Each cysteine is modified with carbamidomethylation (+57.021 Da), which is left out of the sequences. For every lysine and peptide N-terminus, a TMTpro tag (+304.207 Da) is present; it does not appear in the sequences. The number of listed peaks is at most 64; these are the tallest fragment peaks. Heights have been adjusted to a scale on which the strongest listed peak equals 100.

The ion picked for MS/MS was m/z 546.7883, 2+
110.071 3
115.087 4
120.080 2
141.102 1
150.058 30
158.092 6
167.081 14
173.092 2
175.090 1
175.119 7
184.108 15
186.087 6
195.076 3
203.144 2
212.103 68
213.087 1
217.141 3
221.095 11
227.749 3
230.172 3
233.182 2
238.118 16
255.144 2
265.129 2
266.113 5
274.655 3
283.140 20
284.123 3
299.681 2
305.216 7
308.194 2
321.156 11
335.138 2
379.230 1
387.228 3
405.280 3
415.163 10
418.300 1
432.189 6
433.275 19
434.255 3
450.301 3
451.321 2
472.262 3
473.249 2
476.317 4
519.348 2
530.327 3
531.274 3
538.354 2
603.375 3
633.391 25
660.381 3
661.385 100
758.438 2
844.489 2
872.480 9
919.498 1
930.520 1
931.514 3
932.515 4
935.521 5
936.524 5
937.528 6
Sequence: QDLPNAM
Confidence: good
Molecular formula: C40[13C]7H78N10[15N]2O15S; Error: +1.3 ppm; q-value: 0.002; Neutral mass: 1091.562 Da; Cleavage: one end was not made by the enzyme; Order not fixed by the main ion series: D2-L3
Peaks accounted for:
150.058 → y1+
221.095 → y2+
335.138 → y3+
432.189 → y4+
433.275 → b1+
661.385 → b3+
758.438 → b4+
872.480 → b5+
415.163 → y4-NH3+
531.274 → b2-NH3+
405.280 → a1+
633.391 → a3+
844.489 → a5+
158.092 → int. NA-CO
184.108 → int. PN-CO
186.087 → int. NA
212.103 → int. PN
283.140 → int. PNA
305.216 → tag ion

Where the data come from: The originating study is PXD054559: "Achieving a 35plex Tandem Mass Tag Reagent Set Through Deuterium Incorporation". Species: Homo sapiens. Recorded for this sample: material: cells. The proteins had been digested by trypsin. The experiment used HCD for fragmentation.